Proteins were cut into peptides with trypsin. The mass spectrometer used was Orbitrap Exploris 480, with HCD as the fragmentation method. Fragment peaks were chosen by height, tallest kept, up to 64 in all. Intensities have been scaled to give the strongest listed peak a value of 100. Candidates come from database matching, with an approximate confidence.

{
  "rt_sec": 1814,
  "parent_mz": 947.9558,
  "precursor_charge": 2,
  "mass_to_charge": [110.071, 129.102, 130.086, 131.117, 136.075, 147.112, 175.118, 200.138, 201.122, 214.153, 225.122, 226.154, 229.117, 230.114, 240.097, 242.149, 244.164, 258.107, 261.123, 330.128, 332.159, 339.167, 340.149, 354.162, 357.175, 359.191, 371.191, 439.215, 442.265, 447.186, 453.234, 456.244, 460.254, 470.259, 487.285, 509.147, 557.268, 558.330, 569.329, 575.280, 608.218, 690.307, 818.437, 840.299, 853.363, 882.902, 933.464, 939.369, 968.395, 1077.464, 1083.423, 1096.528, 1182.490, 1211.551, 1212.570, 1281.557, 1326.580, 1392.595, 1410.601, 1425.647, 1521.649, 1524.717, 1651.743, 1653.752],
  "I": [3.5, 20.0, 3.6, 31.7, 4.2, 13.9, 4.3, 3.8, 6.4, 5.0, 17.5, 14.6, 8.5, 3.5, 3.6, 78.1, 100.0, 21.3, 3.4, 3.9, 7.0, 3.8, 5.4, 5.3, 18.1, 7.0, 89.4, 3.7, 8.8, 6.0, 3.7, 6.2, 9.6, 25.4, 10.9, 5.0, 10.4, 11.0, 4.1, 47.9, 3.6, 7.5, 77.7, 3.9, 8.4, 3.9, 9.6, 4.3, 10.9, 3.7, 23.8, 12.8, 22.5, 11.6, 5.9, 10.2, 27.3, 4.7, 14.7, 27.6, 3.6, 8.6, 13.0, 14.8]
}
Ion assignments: {"y1": 147.112, "y2": 244.164, "y3": 359.191, "y4": 487.285, "y7": 818.437, "y8": 933.464, "y9": 1096.528, "y10": 1211.551, "y11": 1326.580, "y12": 1425.647, "y13": 1524.717, "y14": 1653.752, "b2": 242.149, "b3": 371.191, "b4": 470.259, "b5": 569.329, "b9": 1077.464, "b14": 1651.743, "y1-H2O": 129.102, "y1-NH3": 130.086, "y2-H2O": 226.154, "y15-NH3^2": 882.902, "b2-NH3": 225.122, "b3-NH3": 354.162, "b4-NH3": 453.234, "a2": 214.153, "a4": 442.265, "internal AK": 200.138, "internal EV-CO": 201.122, "internal EV": 229.117, "internal QE-CO": 230.114, "internal QE-H2O": 240.097, "internal QE": 258.107, "internal PY": 261.123, "internal VDD": 330.128, "internal PYA": 332.159, "internal QEV-H2O": 339.167, "internal QEV": 357.175, "internal DPYA": 447.186, "internal QEVV": 456.244, "internal PYAK": 460.254, "internal DDYD": 509.147, "internal PYAKD": 575.280, "immonium Y": 136.075}
Assignment: IQEVVDDYDPYAKDPK
Estimated probability: 99%
Lower-ranked matches: none found
Modifications: none | Molecular formula: C85H127N19O30 | Theoretical neutral mass: 1893.8996 Da | Error: -1.4 ppm | Bond coverage: 12 of 15 | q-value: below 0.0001 | Measured neutral mass: 1893.897 Da | Residues the ladder does not order: I1-Q2, P10-A12